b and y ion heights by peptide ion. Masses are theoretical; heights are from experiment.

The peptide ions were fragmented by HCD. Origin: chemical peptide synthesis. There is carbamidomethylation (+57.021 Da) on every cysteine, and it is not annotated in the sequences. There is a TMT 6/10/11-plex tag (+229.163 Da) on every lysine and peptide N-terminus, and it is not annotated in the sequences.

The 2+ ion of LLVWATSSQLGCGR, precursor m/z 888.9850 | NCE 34
[175.119,16] (y(1))
[232.140,5] (y(2))
[343.254,89] (b(1))
[392.171,3] (y(3))
[449.193,9] (y(4))
[456.338,100] (b(2))
[555.407,78] (b(3))
[562.277,6] (y(5))
[690.335,5] (y(6))
[741.486,21] (b(4))
[777.367,7] (y(7))
[812.523,17] (b(5))
[864.399,11] (y(8))
[913.571,9] (b(6))
[965.447,17] (y(9))
[1000.603,3] (b(7))
[1036.484,27] (y(10))
[1087.635,5] (b(8))
[1215.693,3] (b(9))
[1222.563,37] (y(11))
[1321.632,19] (y(12))
[1328.778,3] (b(10))
[1385.799,1] (b(11))
[1434.716,17] (y(13))
[1602.851,2] (b(13))

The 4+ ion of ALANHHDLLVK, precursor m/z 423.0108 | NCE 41
[301.207,17] (b(1))
[330.177,2] (b(7)+++)
[368.719,6] (b(5)++)
[376.276,100] (y(1))
[414.291,17] (b(2))
[437.248,9] (b(6)++)
[475.344,47] (y(2))
[485.328,20] (b(3))
[494.762,79] (b(7)++)
[551.304,4] (b(8)++)
[588.428,4] (y(3))
[599.371,52] (b(4))
[736.430,38] (b(5))

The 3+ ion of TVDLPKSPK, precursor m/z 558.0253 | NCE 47
[331.218,37] (b(1))
[376.276,25] (y(1))
[430.286,15] (b(2))
[459.313,2] (y(4)++)
[473.328,69] (y(2))
[507.839,23] (y(5)++)
[545.313,100] (b(3))
[556.858,4] (b(6)++)
[560.361,24] (y(3))
[564.381,12] (y(6)++)
[600.374,2] (b(7)++)
[621.895,1] (y(7)++)
[658.397,17] (b(4))
[755.450,2] (b(5))
[917.618,2] (y(4))
[1014.671,4] (y(5))

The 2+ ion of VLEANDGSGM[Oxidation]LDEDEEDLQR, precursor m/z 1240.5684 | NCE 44
[175.119,56] (y(1))
[303.178,10] (y(2))
[329.239,100] (b(1))
[416.262,81] (y(3))
[442.323,50] (b(2))
[531.289,18] (y(4))
[571.365,61] (b(3))
[642.402,19] (b(4))
[660.331,14] (y(5))
[756.445,13] (b(5))
[789.374,42] (y(6))
[871.472,22] (b(6))
[904.401,10] (y(7))
[928.494,6] (b(7))
[1033.443,26] (y(8))
[1072.547,8] (b(9))
[1148.470,4] (y(9))
[1261.554,5] (y(10))

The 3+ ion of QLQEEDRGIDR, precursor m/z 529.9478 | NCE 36
[175.119,85] (y(1))
[290.146,7] (y(2))
[308.680,56] (y(5)++)
[358.229,44] (b(1))
[366.193,63] (y(6)++)
[403.230,4] (y(3))
[430.715,24] (y(7)++)
[460.251,37] (y(4))
[471.313,41] (b(2))
[495.236,3] (y(8)++)
[559.265,5] (y(9)++)
[564.796,12] (b(7)++)
[593.307,5] (b(8)++)
[599.371,22] (b(3))
[615.807,18] (y(10)++)
[649.849,9] (b(9)++)
[707.362,100] (b(10)++)
[728.414,25] (b(4))
[731.379,3] (y(6))
[857.457,21] (b(5))
[972.484,23] (b(6))

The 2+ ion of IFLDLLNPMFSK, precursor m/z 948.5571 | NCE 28
[343.254,97] (b(1))
[376.276,33] (y(1))
[463.308,47] (y(2))
[490.323,51] (b(2))
[603.407,40] (b(3))
[610.376,27] (y(3))
[718.434,97] (b(4))
[741.417,6] (y(4))
[777.434,1] (y(11)++)
[831.518,42] (b(5))
[838.469,100] (y(5))
[944.602,46] (b(6))
[952.512,49] (y(6))
[1058.645,47] (b(7))
[1065.596,19] (y(7))
[1178.681,26] (y(8))
[1293.707,10] (y(9))
[1406.792,2] (y(10))

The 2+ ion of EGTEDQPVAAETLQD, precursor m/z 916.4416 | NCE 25
[262.103,66] (y(2))
[359.213,3] (b(1))
[375.187,18] (y(3))
[476.235,15] (y(4))
[517.282,3] (b(3))
[605.278,11] (y(5))
[646.325,5] (b(4))
[676.315,7] (y(6))
[747.352,8] (y(7))
[761.352,18] (b(5))
[889.410,100] (b(6))
[943.473,14] (y(9))
[986.463,3] (b(7))
[1085.531,70] (b(8))
[1156.568,61] (b(9))
[1227.605,34] (b(10))
[1356.648,34] (b(11))
[1457.696,17] (b(12))
[1570.780,19] (b(13))

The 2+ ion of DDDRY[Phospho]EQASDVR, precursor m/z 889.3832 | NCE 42
[175.119,31] (y(1))
[274.187,100] (y(2))
[345.197,7] (b(1))
[389.214,1] (y(3))
[460.224,10] (b(2))
[476.246,2] (y(4))
[547.283,2] (y(5))
[575.251,8] (b(3))
[602.261,2] (y(9)++)
[659.775,2] (y(10)++)
[675.342,2] (y(6))
[731.352,1] (b(4))
[752.793,2] (b(10)++)
[804.385,1] (y(7))
[1047.414,2] (y(8))
[1504.579,1] (b(10))

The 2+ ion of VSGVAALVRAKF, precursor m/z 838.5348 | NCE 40
[166.086,5] (y(1))
[329.239,100] (b(1))
[416.271,33] (b(2))
[473.292,46] (b(3))
[517.340,8] (y(7)++)
[523.344,17] (y(2))
[572.361,39] (b(4))
[594.381,28] (y(3))
[643.398,39] (b(5))
[714.435,52] (b(6))
[750.482,10] (y(4))
[755.995,14] (b(11)++)
[827.519,29] (b(7))
[849.551,8] (y(5))
[926.587,13] (b(8))
[962.635,12] (y(6))
[1033.672,16] (y(7))
[1104.709,35] (y(8))
[1260.799,26] (y(10))
[1347.831,96] (y(11))

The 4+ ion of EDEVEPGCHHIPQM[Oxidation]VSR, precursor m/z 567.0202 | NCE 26
[175.119,5] (y(1))
[262.151,3] (y(2))
[359.213,3] (b(1))
[361.219,3] (y(3))
[367.187,23] (y(6)++)
[423.729,1] (y(7)++)
[474.240,20] (b(2))
[478.896,17] (y(12)+++)
[492.258,2] (y(8)++)
[508.255,5] (y(4))
[560.788,3] (y(9)++)
[603.282,100] (b(3))
[636.313,4] (y(5))
[640.803,2] (y(10)++)
[641.782,3] (b(9)++)
[702.351,77] (b(4))
[710.312,8] (b(10)++)
[717.840,64] (y(12)++)
[733.366,40] (y(6))
[766.854,3] (b(11)++)
[831.393,32] (b(5))
[846.450,7] (y(7))
[983.509,7] (y(8))
[1120.568,1] (y(9))
[1145.498,1] (b(8))

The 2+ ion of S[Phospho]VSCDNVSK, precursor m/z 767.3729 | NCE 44
[376.276,65] (y(1))
[397.169,26] (b(1))
[463.308,100] (y(2))
[562.376,26] (y(3))
[676.419,52] (y(4))
[791.446,12] (y(5))
[951.477,9] (y(6))
[1038.509,15] (y(7))
[1137.577,5] (y(8))

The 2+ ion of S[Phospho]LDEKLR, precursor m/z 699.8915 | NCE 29
[175.119,88] (y(1))
[288.203,73] (y(2))
[387.755,48] (y(4)++)
[397.169,33] (b(1))
[445.269,10] (y(5)++)
[501.811,25] (y(6)++)
[612.836,10] (b(6)++)
[625.280,45] (b(3))
[645.461,36] (y(3))
[754.322,11] (b(4))
[774.503,100] (y(4))
[889.530,16] (y(5))
[1002.615,19] (y(6))

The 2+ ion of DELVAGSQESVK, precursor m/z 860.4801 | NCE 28
[345.197,52] (b(1))
[376.276,100] (y(1))
[474.240,76] (b(2))
[475.344,20] (y(2))
[562.376,48] (y(3))
[587.324,80] (b(3))
[686.392,88] (b(4))
[691.419,16] (y(4))
[757.429,48] (b(5))
[814.451,12] (b(6))
[819.477,8] (y(5))
[901.483,8] (b(7))
[906.509,12] (y(6))
[963.531,36] (y(7))
[1029.541,4] (b(8))
[1034.568,40] (y(8))
[1133.636,16] (y(9))
[1158.584,8] (b(9))
[1245.616,4] (b(10))
[1246.720,8] (y(10))

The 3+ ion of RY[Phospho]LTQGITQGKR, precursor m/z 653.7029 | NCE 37
[175.119,100] (y(1))
[266.692,18] (y(2)++)
[295.203,17] (y(3)++)
[359.232,23] (y(4)++)
[386.271,27] (b(1))
[409.756,39] (y(5)++)
[422.220,11] (b(4)++)
[466.298,15] (y(6)++)
[486.249,22] (b(5)++)
[494.809,35] (y(7)++)
[514.760,60] (b(6)++)
[558.838,17] (y(8)++)
[571.302,32] (b(7)++)
[589.398,8] (y(3))
[609.362,19] (y(9)++)
[621.826,20] (b(8)++)
[629.301,10] (b(2))
[665.904,23] (y(10)++)
[685.855,11] (b(9)++)
[717.457,11] (y(4))
[787.419,22] (y(11)++)
[818.505,20] (y(5))
[892.995,84] (b(11)++)
[1028.513,12] (b(6))